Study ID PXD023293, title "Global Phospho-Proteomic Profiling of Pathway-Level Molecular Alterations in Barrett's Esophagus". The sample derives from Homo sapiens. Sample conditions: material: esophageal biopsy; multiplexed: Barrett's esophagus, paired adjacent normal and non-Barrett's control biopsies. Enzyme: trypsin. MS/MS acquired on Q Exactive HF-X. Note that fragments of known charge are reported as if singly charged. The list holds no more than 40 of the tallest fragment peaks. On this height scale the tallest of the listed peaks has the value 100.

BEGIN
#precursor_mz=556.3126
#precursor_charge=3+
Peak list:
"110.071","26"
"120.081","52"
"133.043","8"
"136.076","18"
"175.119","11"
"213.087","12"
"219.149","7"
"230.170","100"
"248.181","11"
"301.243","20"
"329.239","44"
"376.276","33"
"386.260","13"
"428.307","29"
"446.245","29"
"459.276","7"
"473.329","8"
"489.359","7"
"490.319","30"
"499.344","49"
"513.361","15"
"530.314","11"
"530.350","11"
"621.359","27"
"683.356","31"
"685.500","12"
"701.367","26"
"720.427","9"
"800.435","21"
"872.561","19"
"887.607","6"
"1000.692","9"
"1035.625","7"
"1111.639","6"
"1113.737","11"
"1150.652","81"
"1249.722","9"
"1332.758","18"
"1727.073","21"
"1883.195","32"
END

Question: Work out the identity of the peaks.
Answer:
376.276: y1
490.319: y2
621.359: y3
720.427: y4
446.245: b2
701.367: b5
800.435: b6
683.356: b5-H2O
120.081: Imm-F
230.170: cleaved tag

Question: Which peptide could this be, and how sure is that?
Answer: (tmt)-TDPGTVFVMNK(tmt) (99%)